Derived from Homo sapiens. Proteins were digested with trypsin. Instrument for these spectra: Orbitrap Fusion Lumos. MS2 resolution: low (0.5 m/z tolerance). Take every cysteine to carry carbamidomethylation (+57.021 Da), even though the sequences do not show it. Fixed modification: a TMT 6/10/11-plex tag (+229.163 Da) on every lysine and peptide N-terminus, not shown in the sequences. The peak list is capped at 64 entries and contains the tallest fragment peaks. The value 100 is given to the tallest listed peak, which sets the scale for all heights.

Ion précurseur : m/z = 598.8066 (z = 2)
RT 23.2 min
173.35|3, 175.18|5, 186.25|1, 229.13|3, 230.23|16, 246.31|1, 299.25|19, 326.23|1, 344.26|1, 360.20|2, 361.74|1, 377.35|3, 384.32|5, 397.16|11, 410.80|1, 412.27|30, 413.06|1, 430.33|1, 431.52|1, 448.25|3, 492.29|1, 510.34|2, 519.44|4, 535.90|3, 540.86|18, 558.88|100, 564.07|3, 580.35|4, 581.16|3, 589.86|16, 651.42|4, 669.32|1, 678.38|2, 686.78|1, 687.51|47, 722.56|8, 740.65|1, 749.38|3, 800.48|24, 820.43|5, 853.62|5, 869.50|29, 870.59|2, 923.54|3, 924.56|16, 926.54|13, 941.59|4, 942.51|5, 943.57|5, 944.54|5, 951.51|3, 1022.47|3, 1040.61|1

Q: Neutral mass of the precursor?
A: 1195.599 Da, calculated as (m/z − 1.00728) × 2.

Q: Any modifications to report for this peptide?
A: Yes. Modification(s): phosphorylation on S1.

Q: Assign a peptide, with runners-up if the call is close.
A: S(+79.97)LPAAAMAR - confident

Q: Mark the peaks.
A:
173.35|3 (?), 175.18|5 (y1), 186.25|1 (?), 229.13|3 (y2-17), 230.23|16 (?), 246.31|1 (?), 299.25|19 (?), 326.23|1 (?), 344.26|1 (?), 360.20|2 (y3-17), 361.74|1 (?), 377.35|3 (y3), 384.32|5 (?), 397.16|11 (b1), 410.80|1 (?), 412.27|30 (b2-98), 413.06|1 (?), 430.33|1 (?), 431.52|1 (?), 448.25|3 (y4), 492.29|1 (b2-18), 510.34|2 (b2), 519.44|4 (y5), 535.90|3 (?), 540.86|18 (?), 558.88|100 (?), 564.07|3 (?), 580.35|4 (b4-98), 581.16|3 (?), 589.86|16 (prec-18^2), 651.42|4 (b5-98), 669.32|1 (?), 678.38|2 (b4), 686.78|1 (?), 687.51|47 (y7), 722.56|8 (b6-98), 740.65|1 (?), 749.38|3 (b5), 800.48|24 (y8), 820.43|5 (b6), 853.62|5 (b7-98), 869.50|29 (?), 870.59|2 (?), 923.54|3 (a7), 924.56|16 (b8-98), 926.54|13 (?), 941.59|4 (?), 942.51|5 (?), 943.57|5 (?), 944.54|5 (?), 951.51|3 (b7), 1022.47|3 (b8), 1040.61|1 (?)

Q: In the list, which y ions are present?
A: y1, y3, y4, y5, y7 and y8.

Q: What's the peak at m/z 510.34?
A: m/z: 510.34 | Ion: b2 | Description: the first 2 residues (SL), charge 1+

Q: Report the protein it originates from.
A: Isoform 4 of Splicing factor 1 (SF1, Q15637-4), residues 529 to 537; number of other genes with the same peptide: 1.